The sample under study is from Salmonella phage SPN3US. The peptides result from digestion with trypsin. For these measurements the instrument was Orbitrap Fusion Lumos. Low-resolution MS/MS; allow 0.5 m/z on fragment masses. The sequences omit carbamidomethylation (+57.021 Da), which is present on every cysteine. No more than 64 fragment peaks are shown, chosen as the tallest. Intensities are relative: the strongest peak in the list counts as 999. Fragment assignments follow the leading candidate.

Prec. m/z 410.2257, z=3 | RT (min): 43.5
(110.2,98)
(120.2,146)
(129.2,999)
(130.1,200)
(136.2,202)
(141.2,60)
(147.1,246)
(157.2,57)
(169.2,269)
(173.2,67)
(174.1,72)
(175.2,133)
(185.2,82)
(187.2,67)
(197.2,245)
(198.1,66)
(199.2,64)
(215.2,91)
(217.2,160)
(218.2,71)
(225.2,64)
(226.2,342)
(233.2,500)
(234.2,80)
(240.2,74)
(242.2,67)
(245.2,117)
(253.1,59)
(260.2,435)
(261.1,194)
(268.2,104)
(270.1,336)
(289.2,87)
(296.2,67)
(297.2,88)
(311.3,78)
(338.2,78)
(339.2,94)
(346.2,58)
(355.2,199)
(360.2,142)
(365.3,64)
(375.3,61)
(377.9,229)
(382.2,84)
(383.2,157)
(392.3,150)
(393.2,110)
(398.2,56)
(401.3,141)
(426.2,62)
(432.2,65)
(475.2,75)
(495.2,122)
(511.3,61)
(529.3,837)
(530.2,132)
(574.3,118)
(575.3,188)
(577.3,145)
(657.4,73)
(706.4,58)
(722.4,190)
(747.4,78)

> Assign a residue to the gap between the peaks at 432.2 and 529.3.
With a residue mass of 97.1, proline (P) matches the gap of 97.1.

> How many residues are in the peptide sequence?
11 residues long.

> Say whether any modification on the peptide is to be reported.
Affirmative: oxidation on M1.

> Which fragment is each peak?
  147.1 y1 +K
  260.2 y2 +I
  375.3 y3 +D
  432.2 y4 +G
  529.3 y5 +P
  657.4 y6 +K
  377.9 y7 2+ +P
  360.2 b3 +M(ox)IV
  475.2 b4 +D
  129.2 y1-H2O
  242.2 y2-H2O
  511.3 y5-H2O
  233.2 a2
  530.2 y5 13C

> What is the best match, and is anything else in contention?
M(ox)IVDPKPGDIK - 0.99

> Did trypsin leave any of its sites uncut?
There are none.

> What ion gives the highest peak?
Identity of m/z 129.2: y1-H2O - the last residue (K), charge 1+ after loss of water.